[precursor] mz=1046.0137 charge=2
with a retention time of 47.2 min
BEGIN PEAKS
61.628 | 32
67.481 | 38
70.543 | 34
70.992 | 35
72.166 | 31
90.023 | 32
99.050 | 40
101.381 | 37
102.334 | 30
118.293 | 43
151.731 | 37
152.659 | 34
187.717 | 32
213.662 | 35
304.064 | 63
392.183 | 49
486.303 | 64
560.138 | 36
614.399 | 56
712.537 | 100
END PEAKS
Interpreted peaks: {"486.303": "y(4)", "614.399": "y(5)", "392.183": "b(3)"}
Assignment: DYLMTQVGNPDGADKPNKK
Assignment confidence: 60%
Next best: something else (confidence 40%)
Measured neutral mass: 2090.013 Da

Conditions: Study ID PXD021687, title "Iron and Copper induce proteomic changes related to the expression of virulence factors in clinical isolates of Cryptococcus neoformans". Species: Cryptococcus neoformans VNI. Sample details: strain: clinical isolate 2807 (VNI); material: cytoplasmic protein extract of yeast cells; medium: minimal medium. Proteins were subjected to digestion with trypsin. The instrument in this experiment was Q Exactive HF.